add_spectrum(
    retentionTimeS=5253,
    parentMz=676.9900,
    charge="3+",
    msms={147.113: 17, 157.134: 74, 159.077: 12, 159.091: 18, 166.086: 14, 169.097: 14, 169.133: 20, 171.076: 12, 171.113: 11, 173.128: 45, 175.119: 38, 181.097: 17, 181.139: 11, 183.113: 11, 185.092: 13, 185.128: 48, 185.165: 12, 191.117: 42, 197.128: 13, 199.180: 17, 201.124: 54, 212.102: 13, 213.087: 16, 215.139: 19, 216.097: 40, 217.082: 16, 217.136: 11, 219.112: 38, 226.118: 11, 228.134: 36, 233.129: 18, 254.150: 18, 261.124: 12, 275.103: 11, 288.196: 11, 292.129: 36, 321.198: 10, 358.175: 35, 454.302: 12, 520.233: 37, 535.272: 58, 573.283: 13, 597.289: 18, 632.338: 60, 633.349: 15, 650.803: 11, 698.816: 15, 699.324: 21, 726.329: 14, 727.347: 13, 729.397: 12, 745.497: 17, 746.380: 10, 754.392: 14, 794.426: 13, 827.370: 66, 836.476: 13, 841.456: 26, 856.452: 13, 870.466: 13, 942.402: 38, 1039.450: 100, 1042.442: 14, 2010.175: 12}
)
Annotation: y1 +R 175.119 | y4 +C[Carbamidomethyl]VY 597.289 | y5 +E 726.329 | y6 +T 827.370 | y7 +D 942.402 | y8 +P 1039.450 | y8 2+ 520.233 | y11 2+ +PPY 698.816 | b2 +YQ 292.129 | b5 +LNL 632.338 | b6 +P 729.397 | b2-NH3 275.103 | int. PPY 358.175 | y11 2+ M+1 699.324
Putative IDs:
- YQLNLPPYPDTEC[Carbamidomethyl]VYR picked at isotope +1 [strong, 90%]
PTMs: carbamidomethylation on C13
Calculated monoisotopic mass: 2026.9459 Da
Explained intensity: 33%
Protein match: NAD(P)H-hydrate epimerase (NAXE, Q8NCW5)
Organism: Homo sapiens
Observed mass: 2027.948 Da (M+1 peak)
Stretches of unproven order: Y1-Q2, L3-L5, P7-Y8, C13-Y15

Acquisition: The sample derives from Homo sapiens. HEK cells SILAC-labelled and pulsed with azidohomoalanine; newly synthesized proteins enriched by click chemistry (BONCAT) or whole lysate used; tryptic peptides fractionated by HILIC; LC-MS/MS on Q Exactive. Sample conditions: material: cultured cells; fraction: HILIC fraction 9. Proteins were digested with trypsin. Fragmentation = HCD.